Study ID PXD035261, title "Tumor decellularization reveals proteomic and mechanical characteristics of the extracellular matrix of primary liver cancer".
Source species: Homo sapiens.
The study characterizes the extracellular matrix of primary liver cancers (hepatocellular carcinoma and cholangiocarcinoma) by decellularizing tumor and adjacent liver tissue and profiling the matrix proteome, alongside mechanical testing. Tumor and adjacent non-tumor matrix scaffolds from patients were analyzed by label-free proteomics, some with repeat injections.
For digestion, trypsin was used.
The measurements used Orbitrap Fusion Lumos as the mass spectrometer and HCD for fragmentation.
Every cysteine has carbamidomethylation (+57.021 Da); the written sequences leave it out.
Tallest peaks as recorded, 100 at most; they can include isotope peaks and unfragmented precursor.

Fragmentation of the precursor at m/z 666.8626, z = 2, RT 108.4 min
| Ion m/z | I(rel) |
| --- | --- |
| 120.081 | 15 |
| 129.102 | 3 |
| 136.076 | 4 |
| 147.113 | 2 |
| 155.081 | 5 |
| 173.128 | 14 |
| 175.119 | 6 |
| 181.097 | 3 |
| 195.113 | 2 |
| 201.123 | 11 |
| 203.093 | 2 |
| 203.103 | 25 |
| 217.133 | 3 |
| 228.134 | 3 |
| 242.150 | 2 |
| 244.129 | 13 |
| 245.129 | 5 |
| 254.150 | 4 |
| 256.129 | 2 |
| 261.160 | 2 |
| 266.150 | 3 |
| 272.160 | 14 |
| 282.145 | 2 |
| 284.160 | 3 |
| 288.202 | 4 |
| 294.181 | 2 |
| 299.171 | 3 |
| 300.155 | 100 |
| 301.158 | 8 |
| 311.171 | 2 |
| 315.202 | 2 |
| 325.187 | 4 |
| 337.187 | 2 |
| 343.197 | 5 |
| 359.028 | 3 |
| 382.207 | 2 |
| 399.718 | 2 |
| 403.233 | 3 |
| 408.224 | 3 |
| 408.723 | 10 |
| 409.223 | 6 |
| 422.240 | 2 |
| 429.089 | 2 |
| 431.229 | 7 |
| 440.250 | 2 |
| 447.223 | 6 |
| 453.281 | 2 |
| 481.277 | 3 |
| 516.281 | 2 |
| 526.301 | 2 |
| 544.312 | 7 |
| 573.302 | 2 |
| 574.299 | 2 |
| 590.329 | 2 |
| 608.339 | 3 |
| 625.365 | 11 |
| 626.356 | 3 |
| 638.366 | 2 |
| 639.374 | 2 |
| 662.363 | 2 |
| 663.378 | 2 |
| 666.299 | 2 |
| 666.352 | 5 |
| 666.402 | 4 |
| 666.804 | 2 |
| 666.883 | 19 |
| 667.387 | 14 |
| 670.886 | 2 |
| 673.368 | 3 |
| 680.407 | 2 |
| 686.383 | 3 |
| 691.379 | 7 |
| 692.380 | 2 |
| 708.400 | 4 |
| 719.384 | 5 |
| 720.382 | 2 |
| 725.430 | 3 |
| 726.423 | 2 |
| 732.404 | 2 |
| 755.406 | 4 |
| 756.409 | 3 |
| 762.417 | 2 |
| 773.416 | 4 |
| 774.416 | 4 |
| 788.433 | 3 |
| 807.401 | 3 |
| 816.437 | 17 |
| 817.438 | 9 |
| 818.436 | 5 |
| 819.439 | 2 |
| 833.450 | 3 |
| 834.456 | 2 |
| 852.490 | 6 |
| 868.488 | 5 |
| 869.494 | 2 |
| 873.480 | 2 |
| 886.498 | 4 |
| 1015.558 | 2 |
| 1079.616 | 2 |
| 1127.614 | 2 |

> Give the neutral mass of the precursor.
It comes to 1331.711 Da, via (m/z − 1.00728) × 2.

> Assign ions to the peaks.
y3 300.155; y2 203.103; F immonium 120.081; b3 272.160; a2 173.128; b2 201.123; y3 M+1 301.158; internal PSVF 431.229; internal PSVFI 544.312; internal PSVFIF 691.379; y4 447.223; b4 343.197; b9-H2O 868.488; internal FP 245.129; b8 773.416; b8 M+1 774.416; b8-H2O 755.406; b3-H2O 254.150; b4-H2O 325.187; b9 886.498; b7-H2O 608.339; internal PSV-H2O 266.150; b8-H2O M+1 756.409; internal PSV 284.160; y7-H2O 788.433; b7 626.356; internal FP-CO 217.133; internal PSVFIF M+1 692.380; b5 440.250; y3-H2O 282.145; internal PP 195.113; internal FI 261.160; b10-H2O 1015.558; b5-H2O 422.240; internal APS 256.129; internal VAA 242.150; b9-H2O M+1 869.494; a4 315.202

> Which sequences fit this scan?
TVAAPSVFIFPPS (prob. 99%)

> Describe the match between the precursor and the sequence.
Computed m/z 666.8635, giving -1.4 ppm error.

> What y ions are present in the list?
y2, y3 and y4.

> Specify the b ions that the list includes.
b2, b3, b4, b5, b7, b8 and b9.

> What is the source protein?
Immunoglobulin kappa constant (IGKC, P01834), residues 2 to 14; number of other genes with the same peptide: 1.